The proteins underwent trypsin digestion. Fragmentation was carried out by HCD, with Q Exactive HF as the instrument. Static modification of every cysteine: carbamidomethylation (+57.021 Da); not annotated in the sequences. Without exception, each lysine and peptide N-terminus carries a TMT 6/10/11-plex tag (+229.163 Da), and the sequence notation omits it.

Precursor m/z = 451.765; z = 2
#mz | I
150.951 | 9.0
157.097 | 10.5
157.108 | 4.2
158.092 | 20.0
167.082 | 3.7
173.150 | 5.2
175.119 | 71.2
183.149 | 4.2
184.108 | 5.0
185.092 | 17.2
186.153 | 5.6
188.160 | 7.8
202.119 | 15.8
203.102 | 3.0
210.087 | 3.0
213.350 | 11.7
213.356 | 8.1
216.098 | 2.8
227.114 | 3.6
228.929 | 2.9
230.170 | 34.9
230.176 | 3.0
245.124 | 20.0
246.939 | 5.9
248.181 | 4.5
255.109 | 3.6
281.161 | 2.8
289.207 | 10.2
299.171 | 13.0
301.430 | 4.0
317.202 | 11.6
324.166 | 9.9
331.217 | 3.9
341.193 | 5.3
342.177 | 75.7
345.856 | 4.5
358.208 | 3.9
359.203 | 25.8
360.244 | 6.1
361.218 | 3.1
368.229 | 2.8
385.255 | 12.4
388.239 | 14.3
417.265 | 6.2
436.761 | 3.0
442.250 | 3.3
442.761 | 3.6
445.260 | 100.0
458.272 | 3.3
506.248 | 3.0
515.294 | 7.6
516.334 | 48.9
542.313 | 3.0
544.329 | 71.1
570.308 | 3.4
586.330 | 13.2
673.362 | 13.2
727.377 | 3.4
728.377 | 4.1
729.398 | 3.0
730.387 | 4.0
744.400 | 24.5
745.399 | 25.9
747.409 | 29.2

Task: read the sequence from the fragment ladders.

Precursor m/z = 451.765, charge = 2+, neutral mass = 901.515 Da.

Series: y; read from: C-terminus; start: water plus a proton (19.018):
y1 175.119: +156.101 = R
y3 359.203: +184.084 = a gap, perhaps P + S
y4 458.272: +99.069 = V
y5 515.294: +57.022 = G
y6 586.330: +71.036 = A
Mass difference, last y ion to MH+: 316.19 = S with the terminal +229.16

Here is the b series, read from the N-terminus and starting from a proton (1.007):
b1 317.202: +316.195 = S with the terminal +229.16
b2 388.239: +71.037 = A
b3 445.260: +57.021 = G
b4 544.329: +99.069 = V
Last b -> MH+ - H2O (whole peptide): 340.18 = a stretch that the mass alone does not identify

Reading, N- to C-terminus: SAGV[184.084 Da]R (unresolved stretches are given as masses).

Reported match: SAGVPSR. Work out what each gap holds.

PS weighs 184.085, for the gap of 184.084.
Its calculated mass is 901.518 Da, and the precursor gives 901.515.

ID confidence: 0.98
Annotation:
y1	175.119
y3	359.203
y4	458.272
y5	515.294
y6	586.330
b1	317.202
b2	388.239
b3	445.260
b4	544.329
y1-H2O	157.108
y1-NH3	158.092
y2-NH3	245.124
y3-H2O	341.193
y3-NH3	342.177
a1	289.207
a2	360.244
a3	417.265
a4	516.334
prec-H2O 2+	442.761
internal GV	157.097
internal PS-H2O	167.082
internal PS	185.092
intact tag	230.170